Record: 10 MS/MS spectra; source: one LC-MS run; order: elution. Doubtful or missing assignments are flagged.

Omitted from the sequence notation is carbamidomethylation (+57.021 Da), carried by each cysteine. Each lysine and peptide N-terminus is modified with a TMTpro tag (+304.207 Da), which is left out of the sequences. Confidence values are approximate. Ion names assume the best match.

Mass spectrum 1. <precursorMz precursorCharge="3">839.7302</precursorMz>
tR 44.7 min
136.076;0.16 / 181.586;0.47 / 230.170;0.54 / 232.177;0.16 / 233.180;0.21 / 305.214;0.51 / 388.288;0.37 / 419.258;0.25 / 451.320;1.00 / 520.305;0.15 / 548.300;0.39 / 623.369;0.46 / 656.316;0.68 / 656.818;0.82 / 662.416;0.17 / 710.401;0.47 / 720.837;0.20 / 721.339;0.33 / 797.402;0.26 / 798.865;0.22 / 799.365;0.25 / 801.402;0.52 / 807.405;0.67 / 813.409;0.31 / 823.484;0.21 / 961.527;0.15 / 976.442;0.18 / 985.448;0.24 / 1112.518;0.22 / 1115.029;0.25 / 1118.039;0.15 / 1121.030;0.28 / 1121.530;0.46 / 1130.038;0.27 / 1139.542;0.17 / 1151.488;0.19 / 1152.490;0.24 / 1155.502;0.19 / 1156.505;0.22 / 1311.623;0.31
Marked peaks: 451.320 (y1), 623.369 (y3), 710.401 (y4), 823.484 (y5), 985.448 (y14²⁺), 419.258 (b1), 548.300 (b2), 1311.623 (b8), 656.316 (b8²⁺), 720.837 (b9²⁺), 976.442 (y14-H2O²⁺), 798.865 (b11-H3PO4²⁺), 520.305 (a2), 136.076 (imm. Y), 305.214 (cleaved tag), 656.818 (b8²⁺+i), 721.339 (b9²⁺+i), 799.365 (b11-H3PO4²⁺+i)
Peptide matches:
1. NETRNNYDESS(+79.97)LSGDK [65%]
2. NETRNNYDES(+79.97)SLSGDK [35%]
The doubt is over which residue is modified.

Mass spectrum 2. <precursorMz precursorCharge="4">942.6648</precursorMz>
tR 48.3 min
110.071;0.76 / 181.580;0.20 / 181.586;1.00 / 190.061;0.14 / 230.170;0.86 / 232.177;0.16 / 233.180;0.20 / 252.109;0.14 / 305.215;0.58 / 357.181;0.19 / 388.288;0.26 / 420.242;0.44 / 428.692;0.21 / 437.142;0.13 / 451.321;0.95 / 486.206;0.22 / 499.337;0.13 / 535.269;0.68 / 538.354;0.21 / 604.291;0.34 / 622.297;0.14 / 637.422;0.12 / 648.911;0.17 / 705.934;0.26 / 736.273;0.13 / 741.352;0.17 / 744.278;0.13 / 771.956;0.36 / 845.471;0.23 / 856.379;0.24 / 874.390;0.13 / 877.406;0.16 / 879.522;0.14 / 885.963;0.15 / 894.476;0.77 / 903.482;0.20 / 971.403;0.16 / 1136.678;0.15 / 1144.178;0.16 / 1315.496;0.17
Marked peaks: 451.321 (y1), 499.337 (y3²⁺), 648.911 (y6²⁺), 705.934 (y7²⁺), 420.242 (b1), 535.269 (b2), 604.291 (b3-H3PO4), 741.352 (b4-H3PO4), 856.379 (b5-H3PO4), 428.692 (b5-H3PO4²⁺), 971.403 (b6-H3PO4), 486.206 (b6-H3PO4²⁺), 1315.496 (b9-H3PO4), 744.278 (b11-H3PO4²⁺), 252.109 (int NH), 110.071 (imm. H), 305.215 (cleaved tag)
Peptide matches:
1. DDS(+79.97)HDDNDDGDNM(+15.99)ENHMNGIENKK [55%]
2. DDS(+79.97)HDDNDDGDNMENHM(+15.99)NGIENKK [40%]
The doubt is over which residue is modified.

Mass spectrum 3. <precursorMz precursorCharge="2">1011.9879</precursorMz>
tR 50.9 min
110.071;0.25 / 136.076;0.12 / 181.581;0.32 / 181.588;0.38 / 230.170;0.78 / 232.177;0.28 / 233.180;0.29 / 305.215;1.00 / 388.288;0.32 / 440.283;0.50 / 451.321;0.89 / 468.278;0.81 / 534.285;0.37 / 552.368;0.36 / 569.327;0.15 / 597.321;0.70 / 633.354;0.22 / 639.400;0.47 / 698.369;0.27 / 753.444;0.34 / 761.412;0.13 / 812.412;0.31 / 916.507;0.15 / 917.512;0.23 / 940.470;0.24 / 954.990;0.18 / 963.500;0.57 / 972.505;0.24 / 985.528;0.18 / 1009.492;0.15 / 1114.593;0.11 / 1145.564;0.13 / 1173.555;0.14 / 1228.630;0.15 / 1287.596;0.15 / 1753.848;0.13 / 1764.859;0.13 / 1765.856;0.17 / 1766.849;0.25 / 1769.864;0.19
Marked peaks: 451.321 (y1), 552.368 (y2), 639.400 (y3), 753.444 (y4), 916.507 (y5), 468.278 (b1), 597.321 (b2), 698.369 (b3), 812.412 (b4), 940.470 (b5), 985.528 (y6-H3PO4), 1009.492 (b6-H3PO4), 440.283 (a1), 569.327 (a2), 136.076 (imm. Y), 305.215 (cleaved tag)
Peptide matches:
1. YETNQS(+79.97)YNSTK [99%]
Chemical formula: C72[13C]14H134N17[15N]4O32P | Calculated monoisotopic mass: 2021.9592 Da | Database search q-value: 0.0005 | Residues the ladder does not order: none

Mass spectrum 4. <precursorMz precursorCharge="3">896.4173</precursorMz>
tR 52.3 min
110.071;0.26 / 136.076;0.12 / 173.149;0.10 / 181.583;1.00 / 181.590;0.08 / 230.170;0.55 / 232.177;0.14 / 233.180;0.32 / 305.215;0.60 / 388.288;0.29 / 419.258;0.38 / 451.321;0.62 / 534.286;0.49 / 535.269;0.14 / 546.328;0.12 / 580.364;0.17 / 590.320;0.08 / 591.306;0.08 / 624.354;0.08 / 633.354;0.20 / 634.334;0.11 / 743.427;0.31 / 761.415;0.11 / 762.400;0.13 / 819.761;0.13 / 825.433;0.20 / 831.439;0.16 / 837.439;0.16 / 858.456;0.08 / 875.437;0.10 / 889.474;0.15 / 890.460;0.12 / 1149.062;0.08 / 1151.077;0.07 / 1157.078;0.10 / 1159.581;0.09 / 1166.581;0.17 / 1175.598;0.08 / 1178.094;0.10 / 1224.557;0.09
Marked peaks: 451.321 (y1), 580.364 (y2), 743.427 (y3), 858.456 (y4), 419.258 (b1), 590.320 (b3), 546.328 (b5-H3PO4²⁺), 136.076 (imm. Y), 305.215 (cleaved tag)
Peptide matches:
1. NGNKS(+79.97)SS(+79.97)EQEDYEK [50%]
2. NGNKS(+79.97)S(+79.97)SEQEDYEK [45%]
The doubt is over which residue is modified.

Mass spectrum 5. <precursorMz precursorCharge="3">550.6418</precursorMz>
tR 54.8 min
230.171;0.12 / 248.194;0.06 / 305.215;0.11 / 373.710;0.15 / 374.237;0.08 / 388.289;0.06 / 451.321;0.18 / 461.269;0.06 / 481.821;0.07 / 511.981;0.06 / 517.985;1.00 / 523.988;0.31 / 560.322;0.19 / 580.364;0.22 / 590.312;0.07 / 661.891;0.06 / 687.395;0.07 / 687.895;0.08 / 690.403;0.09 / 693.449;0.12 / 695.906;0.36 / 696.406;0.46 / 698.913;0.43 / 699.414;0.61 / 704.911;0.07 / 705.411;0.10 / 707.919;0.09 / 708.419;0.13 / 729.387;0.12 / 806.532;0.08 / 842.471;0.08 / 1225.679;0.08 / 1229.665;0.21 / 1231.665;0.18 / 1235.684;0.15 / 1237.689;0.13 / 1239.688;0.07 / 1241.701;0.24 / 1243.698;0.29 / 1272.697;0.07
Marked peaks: 451.321 (y1), 580.364 (y2), 693.449 (y3), 806.532 (y4), 481.821 (y5²⁺), 461.269 (b2-H3PO4), 590.312 (b3-H3PO4), 373.710 (b4-H3PO4²⁺), 517.985 (precursor-H3PO4³⁺), 305.215 (cleaved tag)
Peptide matches:
1. S(+79.97)SERLIEK [70%]
2. SS(+79.97)ERLIEK [25%]
The doubt is over which residue is modified.

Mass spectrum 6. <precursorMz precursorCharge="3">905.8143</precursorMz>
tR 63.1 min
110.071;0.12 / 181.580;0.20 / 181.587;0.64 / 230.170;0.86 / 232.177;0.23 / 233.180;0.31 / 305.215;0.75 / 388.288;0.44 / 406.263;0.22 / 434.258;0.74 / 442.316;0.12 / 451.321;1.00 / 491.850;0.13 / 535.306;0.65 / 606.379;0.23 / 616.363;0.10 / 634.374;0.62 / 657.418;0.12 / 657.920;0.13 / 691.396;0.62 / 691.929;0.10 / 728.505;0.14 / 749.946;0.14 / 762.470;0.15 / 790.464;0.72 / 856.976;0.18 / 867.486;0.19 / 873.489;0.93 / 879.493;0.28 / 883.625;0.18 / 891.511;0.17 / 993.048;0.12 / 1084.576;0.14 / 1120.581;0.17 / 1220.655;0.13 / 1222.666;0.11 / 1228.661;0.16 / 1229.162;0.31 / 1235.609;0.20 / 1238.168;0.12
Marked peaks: 451.321 (y1), 883.625 (y2), 442.316 (y2²⁺), 491.850 (y3²⁺), 657.418 (y6²⁺), 434.258 (b1), 535.306 (b2), 634.374 (b3), 691.396 (b4), 790.464 (b5), 891.511 (b6), 1120.581 (b8), 1235.609 (b9), 691.929 (y7-H3PO4²⁺), 616.363 (b3-H2O), 406.263 (a1), 606.379 (a3), 762.470 (a5), 305.215 (cleaved tag), 657.920 (y6²⁺+i)
Peptide matches:
1. ETVGVTNDDS(+79.97)TTEVKK [70%]
2. ETVGVTNDDST(+79.97)TEVKK [15%]
3. ETVGVTNDDSTT(+79.97)EVKK [15%]
The doubt is over which residue is modified.

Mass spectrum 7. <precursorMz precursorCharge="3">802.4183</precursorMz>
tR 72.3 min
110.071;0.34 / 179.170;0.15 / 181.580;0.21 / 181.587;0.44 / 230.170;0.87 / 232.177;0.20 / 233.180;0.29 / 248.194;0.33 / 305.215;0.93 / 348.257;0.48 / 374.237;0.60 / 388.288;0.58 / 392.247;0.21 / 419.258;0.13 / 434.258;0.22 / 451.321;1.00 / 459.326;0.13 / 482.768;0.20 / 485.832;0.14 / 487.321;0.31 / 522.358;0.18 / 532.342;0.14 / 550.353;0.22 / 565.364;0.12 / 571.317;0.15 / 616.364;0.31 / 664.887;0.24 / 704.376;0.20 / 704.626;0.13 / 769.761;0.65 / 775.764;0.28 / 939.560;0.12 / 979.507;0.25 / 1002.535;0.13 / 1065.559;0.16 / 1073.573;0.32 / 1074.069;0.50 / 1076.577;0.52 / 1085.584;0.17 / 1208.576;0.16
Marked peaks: 451.321 (y1), 485.832 (y3²⁺), 550.353 (y4²⁺), 664.887 (y6²⁺), 487.321 (b2-H3PO4), 616.364 (b3-H3PO4), 979.507 (b6-H3PO4), 1208.576 (b8-H3PO4), 769.761 (precursor-H3PO4³⁺), 305.215 (cleaved tag)
Peptide matches:
1. S(+79.97)IEFTDNDESKK [95%]
Chemical formula: C83[13C]21H169N18[15N]6O37P | Calculated monoisotopic mass: 2404.2345 Da | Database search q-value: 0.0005 | Residues the ladder does not order: S1-D6, N7-D8, S10-K11

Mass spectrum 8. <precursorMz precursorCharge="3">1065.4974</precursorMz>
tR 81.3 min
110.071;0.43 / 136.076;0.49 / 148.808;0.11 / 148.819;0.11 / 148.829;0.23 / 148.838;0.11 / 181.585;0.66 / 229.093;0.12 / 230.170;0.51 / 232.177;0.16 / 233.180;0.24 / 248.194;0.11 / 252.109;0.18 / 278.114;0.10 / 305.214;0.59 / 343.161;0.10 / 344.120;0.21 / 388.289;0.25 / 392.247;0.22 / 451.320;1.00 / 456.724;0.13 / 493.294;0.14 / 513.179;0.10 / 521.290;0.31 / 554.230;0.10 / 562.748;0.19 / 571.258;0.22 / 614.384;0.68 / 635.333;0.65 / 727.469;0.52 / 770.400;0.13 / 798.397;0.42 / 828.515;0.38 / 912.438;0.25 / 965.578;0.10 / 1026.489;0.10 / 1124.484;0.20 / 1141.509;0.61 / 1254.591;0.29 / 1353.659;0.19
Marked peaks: 451.320 (y1), 614.384 (y2), 727.469 (y3), 828.515 (y4), 965.578 (y5), 392.247 (b1), 521.290 (b2), 635.333 (b3), 798.397 (b4), 912.438 (b5), 1026.489 (b6), 1141.509 (b7), 1254.591 (b8), 1353.659 (b9), 1124.484 (b7-NH3), 493.294 (a2), 770.400 (a4), 229.093 (int NN), 252.109 (int NH), 278.114 (int NY), 343.161 (int NDI), 344.120 (int NND), 110.071 (imm. H), 136.076 (imm. Y), 305.214 (cleaved tag)
Peptide matches:
1. SENYNNDIVSTEYS(+79.97)DNHTLYK [50%]
2. SENYNNDIVS(+79.97)TEYSDNHTLYK [20%]
3. SENYNNDIVST(+79.97)EYSDNHTLYK [15%]
4. SENYNNDIVSTEY(+79.97)SDNHTLYK [10%]
The doubt is over which residue is modified.

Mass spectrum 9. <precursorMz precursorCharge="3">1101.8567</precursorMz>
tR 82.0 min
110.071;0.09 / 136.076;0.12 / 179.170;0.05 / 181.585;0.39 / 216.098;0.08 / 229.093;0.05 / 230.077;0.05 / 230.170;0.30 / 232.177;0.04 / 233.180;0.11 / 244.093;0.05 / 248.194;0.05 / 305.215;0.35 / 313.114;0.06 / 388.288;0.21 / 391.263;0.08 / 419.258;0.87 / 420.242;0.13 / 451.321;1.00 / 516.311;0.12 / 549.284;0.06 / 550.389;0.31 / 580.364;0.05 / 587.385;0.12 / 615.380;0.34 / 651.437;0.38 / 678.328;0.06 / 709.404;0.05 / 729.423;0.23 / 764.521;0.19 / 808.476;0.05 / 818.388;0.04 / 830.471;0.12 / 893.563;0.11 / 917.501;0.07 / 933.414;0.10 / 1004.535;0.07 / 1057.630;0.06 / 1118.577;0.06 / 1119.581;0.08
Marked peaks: 451.321 (y1), 550.389 (y2), 651.437 (y3), 764.521 (y4), 893.563 (y5), 419.258 (b1), 516.311 (b2), 615.380 (b3), 729.423 (b4), 830.471 (b5), 917.501 (b6), 1004.535 (b7), 1118.577 (b8), 391.263 (a1), 587.385 (a3), 216.098 (int NT), 229.093 (int NN), 230.077 (int ND), 244.093 (int NE), 136.076 (imm. Y), 305.215 (cleaved tag)
Peptide matches:
1. NPVNTSSNTNDSTNNES(+79.97)SYELTVK [30%]
2. NPVNTSSNTNDSTNNESS(+79.97)YELTVK [25%]
3. NPVNTSSNTNDS(+79.97)TNNESSYELTVK [20%]
4. NPVNTSSNT(+79.97)NDSTNNESSYELTVK [10%]
5. other [15%]
The doubt is over which residue is modified.

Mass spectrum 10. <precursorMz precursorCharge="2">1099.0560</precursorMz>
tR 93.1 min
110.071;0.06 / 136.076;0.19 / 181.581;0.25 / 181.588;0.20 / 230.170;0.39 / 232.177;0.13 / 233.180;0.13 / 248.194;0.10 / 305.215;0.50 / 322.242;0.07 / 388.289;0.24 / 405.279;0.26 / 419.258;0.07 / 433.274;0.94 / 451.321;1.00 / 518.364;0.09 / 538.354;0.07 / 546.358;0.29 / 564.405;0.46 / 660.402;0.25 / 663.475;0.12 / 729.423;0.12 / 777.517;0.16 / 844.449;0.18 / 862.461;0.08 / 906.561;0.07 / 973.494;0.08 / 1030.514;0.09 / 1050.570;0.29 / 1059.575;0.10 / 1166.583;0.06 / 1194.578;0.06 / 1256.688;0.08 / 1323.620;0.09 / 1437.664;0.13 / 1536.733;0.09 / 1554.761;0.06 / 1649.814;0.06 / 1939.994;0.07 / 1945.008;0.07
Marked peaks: 451.321 (y1), 564.405 (y2), 663.475 (y3), 777.517 (y4), 906.561 (y5), 433.274 (b1), 546.358 (b2), 660.402 (b3), 729.423 (b4-H3PO4), 844.449 (b5-H3PO4), 973.494 (b6-H3PO4), 1030.514 (b7-H3PO4), 405.279 (a1), 518.364 (a2), 136.076 (imm. Y), 305.215 (cleaved tag)
Peptide matches:
1. QLNS(+79.97)DEGYENVLK [95%]
Chemical formula: C80[13C]14H152N19[15N]4O34P | Calculated monoisotopic mass: 2196.0961 Da | Residues the ladder does not order: S4-Y8

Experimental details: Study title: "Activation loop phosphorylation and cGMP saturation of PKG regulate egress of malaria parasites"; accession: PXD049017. The sample was prepared from Plasmodium falciparum 3D7. The study examines how stimulation loop phosphorylation (T695) and cGMP binding regulate the Plasmodium falciparum cGMP-dependent protein kinase PKG during egress. Schizonts from a PKG-GFP control line and rapamycin-treated T695A and T695E mutant lines were synchronised with compound 2, released for 15 minutes, and profiled by TMTpro 18-plex phosphoproteomics. All conditions are mixed in each run. Saponin-lysed schizonts, urea extraction, LysC/trypsin digestion, TMTpro 18-plex labelling, SMOAC (TiO2 and Fe-NTA) phosphopeptide enrichment, high-pH reversed-phase fractionation; nanoLC on 50 cm EASY-Spray column, Orbitrap DDA with HCD MS2 and SPS MS3. The sample: strain: 3D7; material: schizonts; treatment: compound 2 for 2 h then washout for 15 min; extract: phosphopeptides (SMOAC TiO2 and Fe-NTA), high pH reversed-phase fraction; tmt mix: PKG-GFP control, pkg T695A and pkg T695E lines (rapamycin treated), 3 biological x 2 technical replicates; fraction: 4. Proteolysis was carried out with trypsin. Spectra were recorded on Orbitrap Eclipse using HCD fragmentation.